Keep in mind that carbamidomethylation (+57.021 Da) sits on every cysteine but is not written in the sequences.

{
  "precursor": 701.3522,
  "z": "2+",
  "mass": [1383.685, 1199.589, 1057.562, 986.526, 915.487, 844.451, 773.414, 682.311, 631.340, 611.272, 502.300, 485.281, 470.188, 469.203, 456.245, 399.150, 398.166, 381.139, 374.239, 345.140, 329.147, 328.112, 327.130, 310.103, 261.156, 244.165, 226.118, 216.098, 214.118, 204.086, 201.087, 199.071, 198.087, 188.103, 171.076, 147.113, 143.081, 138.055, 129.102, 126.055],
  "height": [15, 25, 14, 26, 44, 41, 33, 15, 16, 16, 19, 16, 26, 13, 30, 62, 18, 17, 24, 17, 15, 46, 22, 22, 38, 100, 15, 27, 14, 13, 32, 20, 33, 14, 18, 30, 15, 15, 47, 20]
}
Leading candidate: QSEAAAAAAEQLNK [99%]
Modifications: none
Elemental formula: C57H96N18O23
Precursor mass error: +0.2 ppm
Bonds covered: 11 of 13
Precursor neutral mass: 1400.690 Da
Order taken from the database: Q1-S2
Identified fragments:
- b4-NH3, 399.15
- y1-H2O, 129.10
- b3-NH3, 328.11
- y9, 915.49
- y8, 844.45
- y2, 261.16
- b2-H2O, 198.09
- y7, 773.41
- internal EA, 201.09
- y1, 147.11
- b2, 216.10
- b5-NH3, 470.19
- y10, 986.53
- y3, 374.24
- b3-H2O, 327.13
- b2-NH3, 199.07
- y4, 502.30
- b4-H2O, 398.17
- b3, 345.14
- y5, 631.34
- b7-H2O, 611.27
- internal AEQ, 329.15
- b8-H2O, 682.31
- internal AA, 143.08
- a2, 188.10
- y11, 1057.56
- internal AAA, 214.12
- b5-H2O, 469.20

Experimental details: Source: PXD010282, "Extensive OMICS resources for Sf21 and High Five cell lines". The study's record names Spodoptera frugiperda and Trichoplusia ni. Sample details: strain: Sf21; material: cells; extract: tryptic peptides, high pH reversed-phase prefractionated; method: MaxQuant Andromeda peak list, HCD FTMS. The peptides result from digestion with trypsin. Where isotope peaks gave a fragment's charge, it was converted to its singly charged m/z.